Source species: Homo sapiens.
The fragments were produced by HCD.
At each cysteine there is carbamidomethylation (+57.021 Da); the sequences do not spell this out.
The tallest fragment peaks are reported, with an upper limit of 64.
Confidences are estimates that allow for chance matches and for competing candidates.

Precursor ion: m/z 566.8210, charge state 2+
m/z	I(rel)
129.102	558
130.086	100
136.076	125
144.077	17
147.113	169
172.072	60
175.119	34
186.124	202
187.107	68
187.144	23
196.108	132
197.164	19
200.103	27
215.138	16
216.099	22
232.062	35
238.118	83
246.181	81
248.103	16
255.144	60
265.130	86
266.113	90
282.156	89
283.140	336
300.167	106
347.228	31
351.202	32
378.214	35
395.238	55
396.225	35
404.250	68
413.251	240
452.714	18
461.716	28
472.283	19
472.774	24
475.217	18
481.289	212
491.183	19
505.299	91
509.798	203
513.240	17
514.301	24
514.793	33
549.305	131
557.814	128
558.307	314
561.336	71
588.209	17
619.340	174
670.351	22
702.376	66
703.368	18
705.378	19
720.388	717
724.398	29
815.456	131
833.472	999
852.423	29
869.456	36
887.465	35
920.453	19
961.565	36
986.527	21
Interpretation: NGKLTNTGTVK
Match confidence: firm, 99%
Molecular formula: C47H85N15O17; Intensity explained: 80%; Backbone bonds with an ion: 10 of 10; Species: Homo sapiens; Observed mass: 1131.627 Da; Residues whose order the peaks leave open: none
Annotation:
* 833.472 = y8
* 720.388 = y7
* 129.102 = y1-H2O
* 283.140 = b3-NH3
* 558.307 = prec-NH3++
* 413.251 = b4
* 481.289 = y9++
* 509.798 = y10++
* 186.124 = int(GK)
* 619.340 = y6
* 147.113 = y1
* 815.456 = y8-H2O
* 557.814 = prec-H2O++
* 300.167 = b3
* 130.086 = y1-NH3
* 505.299 = y5
* 282.156 = b3-H2O
* 246.181 = y2
* 404.250 = y4
* 702.376 = y7-H2O
* 172.072 = b2
* 395.238 = b4-H2O
* 961.565 = y9
* 396.225 = b4-NH3
* 887.465 = b9
* 347.228 = y3
* 472.774 = y9-NH3++
* 514.301 = b5
* 187.144 = int(LT-CO)
* 216.099 = int(TN)
* 986.527 = b10
* 472.283 = y9-H2O++
* 703.368 = y7-NH3
* 144.077 = a2
* 215.138 = int(LT)